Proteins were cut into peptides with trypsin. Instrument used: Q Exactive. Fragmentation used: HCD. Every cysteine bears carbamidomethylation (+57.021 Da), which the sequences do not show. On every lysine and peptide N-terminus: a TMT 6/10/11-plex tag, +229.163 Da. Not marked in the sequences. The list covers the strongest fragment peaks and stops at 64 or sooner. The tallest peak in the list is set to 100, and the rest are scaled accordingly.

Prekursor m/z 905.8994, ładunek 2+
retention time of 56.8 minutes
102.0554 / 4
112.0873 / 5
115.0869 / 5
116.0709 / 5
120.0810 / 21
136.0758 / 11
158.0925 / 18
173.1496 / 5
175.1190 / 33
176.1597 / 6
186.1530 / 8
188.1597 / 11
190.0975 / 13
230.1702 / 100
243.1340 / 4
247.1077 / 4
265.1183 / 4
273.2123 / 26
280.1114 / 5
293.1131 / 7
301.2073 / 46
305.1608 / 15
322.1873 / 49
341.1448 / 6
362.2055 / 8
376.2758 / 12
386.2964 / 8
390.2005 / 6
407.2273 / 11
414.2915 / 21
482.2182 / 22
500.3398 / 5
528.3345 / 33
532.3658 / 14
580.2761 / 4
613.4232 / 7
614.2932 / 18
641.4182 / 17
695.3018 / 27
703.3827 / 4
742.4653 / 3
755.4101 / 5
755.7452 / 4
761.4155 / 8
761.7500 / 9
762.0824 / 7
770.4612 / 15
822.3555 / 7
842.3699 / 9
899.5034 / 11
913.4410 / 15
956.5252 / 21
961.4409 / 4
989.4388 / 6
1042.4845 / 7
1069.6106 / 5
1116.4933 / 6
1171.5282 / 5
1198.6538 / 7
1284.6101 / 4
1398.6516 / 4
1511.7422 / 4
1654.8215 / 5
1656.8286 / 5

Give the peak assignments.
y1 +R (175.1190) | y2 +F (322.1873) | y3 +C (482.2182) | y7 (822.3555) | y9 +FF (1116.4933) | b1 +C (390.2005) | b2 +W[Trp->Kynurenin] (580.2761) | b3 +D (695.3018) | b4 +F (842.3699) | b5 +F (989.4388) | y1-NH3 (158.0925) | y2-NH3 (305.1608) | a1 (362.2055) | a5 (961.4409) | int(PAGD) (341.1448) | immonium R-NH3 (112.0873) | immonium F (120.0810) | cleaved tag (230.1702)

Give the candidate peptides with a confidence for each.
CW[Trp->Kynurenin]DFFPAGDCFR
Confidence: probable, 90%